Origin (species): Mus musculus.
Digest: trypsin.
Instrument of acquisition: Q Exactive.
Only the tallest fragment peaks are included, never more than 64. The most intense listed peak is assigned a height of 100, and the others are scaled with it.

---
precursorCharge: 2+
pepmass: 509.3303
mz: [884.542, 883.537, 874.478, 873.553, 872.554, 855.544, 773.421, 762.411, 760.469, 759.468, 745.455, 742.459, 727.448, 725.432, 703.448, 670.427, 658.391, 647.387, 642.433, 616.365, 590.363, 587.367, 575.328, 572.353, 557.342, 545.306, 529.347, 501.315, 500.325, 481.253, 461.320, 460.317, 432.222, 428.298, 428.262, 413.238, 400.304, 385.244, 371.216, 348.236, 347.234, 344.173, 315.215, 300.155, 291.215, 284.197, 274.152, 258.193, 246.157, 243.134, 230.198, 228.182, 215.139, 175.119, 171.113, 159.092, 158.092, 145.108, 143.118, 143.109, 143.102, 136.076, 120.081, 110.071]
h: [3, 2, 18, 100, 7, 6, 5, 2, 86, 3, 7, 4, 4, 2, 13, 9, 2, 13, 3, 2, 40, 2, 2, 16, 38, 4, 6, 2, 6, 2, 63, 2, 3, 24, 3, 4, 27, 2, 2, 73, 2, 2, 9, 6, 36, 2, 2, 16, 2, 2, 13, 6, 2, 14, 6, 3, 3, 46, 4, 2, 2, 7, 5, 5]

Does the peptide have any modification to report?
Yes: an iTRAQ 4-plex tag on the N-terminus and an iTRAQ 4-plex tag on K7.

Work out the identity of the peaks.
291.215 (y1 +K[iTRAQ4plex]) | 348.236 (y2 +G) | 461.320 (y3 +L) | 590.363 (y4 +E) | 703.448 (y5 +L) | 760.469 (y6 +G) | 258.193 (b1 +[iTRAQ4plex]-L) | 315.215 (b2 +G) | 428.298 (b3 +L) | 557.342 (b4 +E) | 670.427 (b5 +L) | 727.448 (b6 +G) | 572.353 (y4-H2O) | 742.459 (y6-H2O) | 230.198 (a1) | 400.304 (a3) | 529.347 (a4) | 642.433 (a5) | 500.325 (precursor-H2O++) | 143.118 (int(GL-CO)) | 171.113 (int(GL)) | 215.139 (int(LE-CO)) | 243.134 (int(LE)) | 300.155 (int(GLE)) | 413.238 (int(GLEL)) | 145.108 (whole tag)

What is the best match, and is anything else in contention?
[iTRAQ4plex]-LGLELGK[iTRAQ4plex] - almost certain